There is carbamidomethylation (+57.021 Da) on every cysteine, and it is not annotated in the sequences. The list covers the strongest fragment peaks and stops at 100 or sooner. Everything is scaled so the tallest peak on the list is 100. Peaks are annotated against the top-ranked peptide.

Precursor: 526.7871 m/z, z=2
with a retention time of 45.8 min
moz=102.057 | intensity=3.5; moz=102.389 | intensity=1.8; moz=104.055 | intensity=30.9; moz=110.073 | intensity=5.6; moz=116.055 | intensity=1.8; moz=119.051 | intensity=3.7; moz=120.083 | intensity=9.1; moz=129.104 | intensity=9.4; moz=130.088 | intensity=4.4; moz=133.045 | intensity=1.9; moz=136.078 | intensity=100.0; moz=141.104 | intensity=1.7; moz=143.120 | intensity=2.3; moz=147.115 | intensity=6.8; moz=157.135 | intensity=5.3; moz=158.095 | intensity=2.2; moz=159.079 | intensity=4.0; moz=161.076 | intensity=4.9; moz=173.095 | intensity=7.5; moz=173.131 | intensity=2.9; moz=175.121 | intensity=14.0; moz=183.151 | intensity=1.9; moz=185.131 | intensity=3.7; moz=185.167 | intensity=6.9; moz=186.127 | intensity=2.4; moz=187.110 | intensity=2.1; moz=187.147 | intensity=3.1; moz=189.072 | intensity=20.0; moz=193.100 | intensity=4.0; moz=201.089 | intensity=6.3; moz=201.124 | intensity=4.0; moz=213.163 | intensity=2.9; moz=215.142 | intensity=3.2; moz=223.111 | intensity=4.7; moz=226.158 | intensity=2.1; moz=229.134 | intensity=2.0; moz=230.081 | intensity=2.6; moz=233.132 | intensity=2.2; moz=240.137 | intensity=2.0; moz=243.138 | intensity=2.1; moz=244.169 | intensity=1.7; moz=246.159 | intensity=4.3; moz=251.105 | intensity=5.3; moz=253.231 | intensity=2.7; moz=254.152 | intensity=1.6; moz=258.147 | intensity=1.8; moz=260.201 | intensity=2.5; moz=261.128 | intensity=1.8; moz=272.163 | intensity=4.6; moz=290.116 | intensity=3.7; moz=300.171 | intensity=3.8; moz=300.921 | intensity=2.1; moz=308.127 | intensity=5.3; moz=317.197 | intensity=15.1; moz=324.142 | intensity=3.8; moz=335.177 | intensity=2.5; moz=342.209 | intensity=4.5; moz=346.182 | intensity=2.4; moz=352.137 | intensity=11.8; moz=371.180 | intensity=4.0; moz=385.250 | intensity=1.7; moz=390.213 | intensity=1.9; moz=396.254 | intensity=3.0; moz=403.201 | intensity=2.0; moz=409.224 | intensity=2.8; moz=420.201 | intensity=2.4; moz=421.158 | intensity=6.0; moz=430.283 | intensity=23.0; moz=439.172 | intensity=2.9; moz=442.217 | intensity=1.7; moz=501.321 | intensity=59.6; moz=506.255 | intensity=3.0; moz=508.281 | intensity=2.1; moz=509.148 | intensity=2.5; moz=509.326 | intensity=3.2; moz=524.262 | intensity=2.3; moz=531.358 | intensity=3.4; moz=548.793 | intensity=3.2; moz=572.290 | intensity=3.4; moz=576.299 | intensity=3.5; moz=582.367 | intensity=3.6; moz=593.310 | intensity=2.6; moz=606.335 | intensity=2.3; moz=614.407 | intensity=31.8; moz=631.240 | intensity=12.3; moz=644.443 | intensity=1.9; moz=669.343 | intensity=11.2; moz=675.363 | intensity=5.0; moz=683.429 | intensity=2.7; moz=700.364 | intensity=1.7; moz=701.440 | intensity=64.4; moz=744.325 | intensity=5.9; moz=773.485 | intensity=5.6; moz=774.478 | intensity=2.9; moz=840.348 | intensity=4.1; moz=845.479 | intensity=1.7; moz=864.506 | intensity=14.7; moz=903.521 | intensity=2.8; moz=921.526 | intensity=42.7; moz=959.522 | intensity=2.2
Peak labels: 175.121 y1; 246.159 y2; 317.197 y3; 430.283 y4; 501.321 y5; 614.407 y6; 701.440 y7; 864.506 y8; 921.526 y9; 189.072 b2; 352.137 b3; 439.172 b4; 158.095 y1-17; 229.134 y2-17; 300.171 y3-17; 683.429 y7-18; 903.521 y9-18; 421.158 b4-18; 161.076 a2; 324.142 a3; 157.135 internal-LA-28; 173.131 internal-SL-28; 185.131 internal-LA; 201.124 internal-SL; 223.111 internal-YS-28; 251.105 internal-YS; 254.152 internal-SLA-18; 272.163 internal-SLA; 290.116 internal-GYS-18; 308.127 internal-GYS; 385.250 internal-SLAI; 104.055 immonium M; 136.078 immonium Y
Ranking:
* MGYSLAIAAR [0.99]
Mods: none
Elemental formula: C46H77N13O13S
Calculated monoisotopic mass: 1051.5485 Da
Explained intensity: 68%
Protein: Coenzyme A biosynthesis bifunctional protein CoaBC (coaBC, A0AAW9JXM5)
Organism: Carnobacterium maltaromaticum
Precursor neutral mass: 1051.560 Da
Order taken from the database: none

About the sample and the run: Digestion: trypsin. MS2 spectra: HCD, acquired on Q Exactive HF-X.